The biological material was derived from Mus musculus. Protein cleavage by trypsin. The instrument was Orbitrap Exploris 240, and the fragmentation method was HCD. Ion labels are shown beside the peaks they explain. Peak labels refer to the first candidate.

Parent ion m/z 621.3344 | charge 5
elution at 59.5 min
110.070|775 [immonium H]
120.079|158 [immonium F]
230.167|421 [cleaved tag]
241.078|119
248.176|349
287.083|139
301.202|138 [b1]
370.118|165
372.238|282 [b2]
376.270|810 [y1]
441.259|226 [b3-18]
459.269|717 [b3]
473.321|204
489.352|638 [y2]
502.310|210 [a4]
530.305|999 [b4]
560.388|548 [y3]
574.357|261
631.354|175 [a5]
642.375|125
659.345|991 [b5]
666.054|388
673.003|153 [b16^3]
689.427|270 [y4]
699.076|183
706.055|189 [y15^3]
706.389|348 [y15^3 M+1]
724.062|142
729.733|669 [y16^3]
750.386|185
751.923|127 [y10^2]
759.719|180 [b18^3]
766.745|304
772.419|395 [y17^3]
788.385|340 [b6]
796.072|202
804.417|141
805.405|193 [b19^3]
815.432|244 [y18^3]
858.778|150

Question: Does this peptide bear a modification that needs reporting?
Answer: Yes - a TMT 6/10/11-plex tag on the N-terminus and a TMT 6/10/11-plex tag on K23.

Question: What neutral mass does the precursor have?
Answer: The neutral mass is 3101.636 Da, from (m/z − 1.00728) × 5.

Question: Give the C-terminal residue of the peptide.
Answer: It is lysine (K).

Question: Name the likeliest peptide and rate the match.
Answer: [TMT6plex]-AASAEEQATIERNPYRIFHEALK[TMT6plex] [0.99]